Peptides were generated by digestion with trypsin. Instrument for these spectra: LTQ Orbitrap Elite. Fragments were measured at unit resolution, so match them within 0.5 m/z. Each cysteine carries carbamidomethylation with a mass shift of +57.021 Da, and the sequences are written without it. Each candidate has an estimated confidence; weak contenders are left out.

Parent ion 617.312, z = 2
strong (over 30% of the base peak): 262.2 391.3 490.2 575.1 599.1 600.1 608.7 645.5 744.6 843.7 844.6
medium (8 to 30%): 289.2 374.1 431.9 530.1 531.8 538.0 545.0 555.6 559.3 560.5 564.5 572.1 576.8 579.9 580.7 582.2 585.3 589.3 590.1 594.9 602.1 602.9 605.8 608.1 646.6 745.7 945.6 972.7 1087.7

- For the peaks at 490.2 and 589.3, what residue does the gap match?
  A gap of 99.1 fits valine (V), residue mass 99.1.

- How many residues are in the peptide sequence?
  Peptide length = 11 residues.

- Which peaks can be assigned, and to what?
  y3 289.2; y6 645.5; y7 744.6; y8 843.7; y9 972.7; b2 262.2; b3 391.3; b4 490.2; b5 589.3; b8 945.6; b10 1087.7; b3-NH3 374.1; p-H2O++ 608.7; y6 13C 646.6; y7 13C 745.7; y8 13C 844.6

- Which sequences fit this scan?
  #1 M(+15.99)NEVVDQIAAK: confident, 99%

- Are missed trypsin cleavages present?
  No site was missed.